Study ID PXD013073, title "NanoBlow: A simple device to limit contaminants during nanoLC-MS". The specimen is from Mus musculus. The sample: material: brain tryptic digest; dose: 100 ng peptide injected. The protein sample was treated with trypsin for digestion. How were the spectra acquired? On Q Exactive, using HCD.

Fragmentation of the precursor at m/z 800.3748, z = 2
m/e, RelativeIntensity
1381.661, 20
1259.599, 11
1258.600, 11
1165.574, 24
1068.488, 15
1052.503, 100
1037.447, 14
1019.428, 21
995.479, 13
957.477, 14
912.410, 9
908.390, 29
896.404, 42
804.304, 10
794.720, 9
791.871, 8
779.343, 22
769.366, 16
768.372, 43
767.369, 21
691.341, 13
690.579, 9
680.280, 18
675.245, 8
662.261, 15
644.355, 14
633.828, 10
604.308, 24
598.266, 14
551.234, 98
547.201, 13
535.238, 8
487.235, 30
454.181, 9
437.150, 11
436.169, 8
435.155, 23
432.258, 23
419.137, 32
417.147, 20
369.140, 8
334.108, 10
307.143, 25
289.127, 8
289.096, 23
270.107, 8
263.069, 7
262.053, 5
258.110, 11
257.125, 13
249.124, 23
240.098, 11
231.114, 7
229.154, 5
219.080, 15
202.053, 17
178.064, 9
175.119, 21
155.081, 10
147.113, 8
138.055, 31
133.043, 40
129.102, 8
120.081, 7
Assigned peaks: y1 +R at 175.119 | y3 +KE at 432.258 | y5 +GD at 604.308 | y6 +Y at 767.369 | y7 +E at 896.404 | y8 +V at 995.479 | y9 +G at 1052.503 | y11++ +TL at 633.828 | y12 +D at 1381.661 | y12++ at 691.341 | b2 +AM(+15.99) at 219.080 | b3 +D at 334.108 | b4 +T at 435.155 | b2-CH4SO at 155.081 | b3-CH4SO at 270.107 | b4-H2O at 417.147 | precursor-CH4SO++ at 768.372
Shortlist: {"AM(+15.99)DTLGVEYGDKER": "very high"}
Modified residues: oxidation on M2 | Chemical formula: C66H106N18O26S | Cleavages seen: 10 of 13 | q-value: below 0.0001 | Protein: Guanine nucleotide-binding protein G(o) subunit alpha (Gnao1, P18872) | Order not fixed by the main ion series: A1-M2, G10-D11, K12-E13